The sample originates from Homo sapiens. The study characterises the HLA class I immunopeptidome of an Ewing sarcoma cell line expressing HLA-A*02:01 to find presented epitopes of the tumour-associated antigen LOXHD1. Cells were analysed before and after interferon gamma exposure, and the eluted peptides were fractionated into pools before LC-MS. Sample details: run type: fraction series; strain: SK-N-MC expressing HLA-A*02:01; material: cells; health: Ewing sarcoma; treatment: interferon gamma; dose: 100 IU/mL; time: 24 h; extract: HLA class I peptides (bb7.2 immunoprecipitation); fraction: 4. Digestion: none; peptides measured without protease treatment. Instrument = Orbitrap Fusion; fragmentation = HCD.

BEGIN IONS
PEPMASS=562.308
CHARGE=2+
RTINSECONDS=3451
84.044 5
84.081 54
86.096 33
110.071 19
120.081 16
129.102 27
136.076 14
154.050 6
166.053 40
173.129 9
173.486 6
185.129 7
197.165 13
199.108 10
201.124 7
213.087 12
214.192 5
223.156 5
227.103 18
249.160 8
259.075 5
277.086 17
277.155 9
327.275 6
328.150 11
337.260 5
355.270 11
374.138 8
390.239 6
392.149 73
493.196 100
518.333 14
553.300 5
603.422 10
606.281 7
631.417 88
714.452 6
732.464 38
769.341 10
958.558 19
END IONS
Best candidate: KILYITPEM(ox)
P(correct): 0.99
Molecular formula: C52H86N10O15S
Share of listed intensity explained: 83%
Species: Homo sapiens
Observed mass: 1122.601 Da
Residues whose order the peaks leave open: K1-L3, P7-E8
Marked peaks: 84.044 = E-18 immonium | 84.081 = K-17 immonium | 86.096 = L/I immonium | 136.076 = Y immonium | 166.053 = y1 | 199.108 = TP internal | 214.192 = a2 | 227.103 = PE internal | 249.160 = LY-28 internal | 277.086 = y2-18 | 277.155 = LY internal | 327.275 = a3 | 328.150 = y3-64 | 337.260 = b3-18 | 355.270 = b3 | 374.138 = y3-18 | 390.239 = ILY internal | 392.149 = y3 | 493.196 = y4 | 518.333 = b4 | 553.300 = precursor-18^2 | 603.422 = a5 | 606.281 = y5 | 631.417 = b5 | 714.452 = b6-18 | 732.464 = b6 | 769.341 = y6 | 958.558 = b8